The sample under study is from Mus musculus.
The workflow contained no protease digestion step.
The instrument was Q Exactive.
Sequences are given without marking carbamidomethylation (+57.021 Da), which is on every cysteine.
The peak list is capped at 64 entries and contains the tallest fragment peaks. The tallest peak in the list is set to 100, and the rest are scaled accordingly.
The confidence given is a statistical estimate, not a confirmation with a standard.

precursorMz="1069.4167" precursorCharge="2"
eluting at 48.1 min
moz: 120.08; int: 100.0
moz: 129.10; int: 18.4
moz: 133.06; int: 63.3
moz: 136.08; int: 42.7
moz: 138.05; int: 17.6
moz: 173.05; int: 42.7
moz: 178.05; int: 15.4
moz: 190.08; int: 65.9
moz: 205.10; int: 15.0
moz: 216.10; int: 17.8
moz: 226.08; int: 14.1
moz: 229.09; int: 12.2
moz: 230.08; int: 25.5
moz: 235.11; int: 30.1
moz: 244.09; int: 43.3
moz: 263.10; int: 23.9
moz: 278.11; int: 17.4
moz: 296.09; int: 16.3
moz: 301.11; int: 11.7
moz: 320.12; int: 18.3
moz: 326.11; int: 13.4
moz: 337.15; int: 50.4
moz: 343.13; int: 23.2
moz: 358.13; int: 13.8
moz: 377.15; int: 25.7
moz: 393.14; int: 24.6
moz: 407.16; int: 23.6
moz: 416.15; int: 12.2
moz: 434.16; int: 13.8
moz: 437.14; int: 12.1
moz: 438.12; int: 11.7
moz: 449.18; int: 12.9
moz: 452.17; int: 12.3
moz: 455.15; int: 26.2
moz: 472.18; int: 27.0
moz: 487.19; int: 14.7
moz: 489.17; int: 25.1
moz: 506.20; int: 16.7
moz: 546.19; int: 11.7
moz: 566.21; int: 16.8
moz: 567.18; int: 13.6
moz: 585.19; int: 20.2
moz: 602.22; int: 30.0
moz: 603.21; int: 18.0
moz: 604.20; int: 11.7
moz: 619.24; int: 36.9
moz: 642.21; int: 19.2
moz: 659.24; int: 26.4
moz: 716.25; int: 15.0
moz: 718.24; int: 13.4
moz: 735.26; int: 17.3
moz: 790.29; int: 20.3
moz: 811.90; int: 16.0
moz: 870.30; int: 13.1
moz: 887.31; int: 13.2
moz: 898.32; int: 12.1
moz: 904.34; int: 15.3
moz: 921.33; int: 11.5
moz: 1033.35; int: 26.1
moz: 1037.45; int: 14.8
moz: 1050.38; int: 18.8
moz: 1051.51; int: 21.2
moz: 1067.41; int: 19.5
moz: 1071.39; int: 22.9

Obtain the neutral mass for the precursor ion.
Result 2136.819 Da; calc: (m/z − 1.00728) × 2.

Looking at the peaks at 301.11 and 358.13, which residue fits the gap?
The two peaks differ by 57.02; this matches glycine (G), residue mass 57.02.

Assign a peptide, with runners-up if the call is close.
NEGGNFGGGNYGGGGNYNDFGN [high, 99%]

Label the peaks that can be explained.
[(120.08, "imm. F"), (133.06, "y1+"), (136.08, "imm. Y"), (173.05, "y2-NH3+"), (190.08, "y2+"), (205.10, "internal-FG"), (216.10, "a2+"), (226.08, "b2-H2O+"), (229.09, "internal-GGN"), (230.08, "internal-ND"), (235.11, "internal-DF-CO"), (244.09, "b2+"), (263.10, "internal-DF"), (278.11, "internal-NY"), (301.11, "b3+"), (320.12, "y3-NH3+"), (337.15, "y3+"), (358.13, "b4+"), (377.15, "internal-NDF"), (393.14, "internal-YND"), (434.16, "y4-H2O+"), (449.18, "internal-GNYN"), (452.17, "y4+"), (455.15, "b5-NH3+"), (472.18, "b5+"), (566.21, "y5+"), (602.22, "b6-NH3+"), (619.24, "b6+"), (659.24, "b7-NH3+"), (1050.38, "b11-NH3+"), (1067.41, "b11+")]

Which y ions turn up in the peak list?
y1, y2, y3, y4 and y5.

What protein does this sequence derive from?
Heterogeneous nuclear ribonucleoprotein A3 (Hnrnpa3, Q8BG05), residues 314 to 335 (other genes whose proteins hold it: 1).

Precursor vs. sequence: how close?
Computed m/z 1069.4152, giving +1.4 ppm error.